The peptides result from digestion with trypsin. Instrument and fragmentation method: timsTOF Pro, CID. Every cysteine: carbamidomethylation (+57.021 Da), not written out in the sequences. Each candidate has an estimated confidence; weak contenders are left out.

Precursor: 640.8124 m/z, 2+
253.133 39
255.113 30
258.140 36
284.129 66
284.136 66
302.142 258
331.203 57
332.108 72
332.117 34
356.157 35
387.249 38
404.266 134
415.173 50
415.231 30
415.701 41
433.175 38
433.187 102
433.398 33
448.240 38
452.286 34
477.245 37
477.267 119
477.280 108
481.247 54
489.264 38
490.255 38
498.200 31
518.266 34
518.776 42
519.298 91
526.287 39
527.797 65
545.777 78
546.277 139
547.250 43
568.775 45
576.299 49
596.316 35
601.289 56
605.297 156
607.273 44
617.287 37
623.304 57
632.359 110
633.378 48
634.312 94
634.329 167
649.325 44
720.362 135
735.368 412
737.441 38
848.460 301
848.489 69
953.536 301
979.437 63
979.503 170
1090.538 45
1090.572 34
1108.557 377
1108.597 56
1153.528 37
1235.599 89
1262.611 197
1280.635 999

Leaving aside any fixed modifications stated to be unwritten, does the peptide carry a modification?
No modification to report.

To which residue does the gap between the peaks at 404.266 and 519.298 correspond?
Gap 115.032: aspartate (D), residue mass 115.027.

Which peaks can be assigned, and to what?
284.129,b3-H2O
302.142,b3
404.266,y3
415.173,b4-H2O
433.175,b4
481.247,y8-H2O 2+
490.255,y8 2+
519.298,y4
545.777,y9-H2O 2+
605.297,y10 2+
617.287,y5-NH3
634.312,y5
735.368,y6
848.460,y7
979.503,y8
1090.538,y9-H2O
1108.557,y9
1280.635,precursor

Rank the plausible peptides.
ATEMLTDDTRK
Match probability: 0.99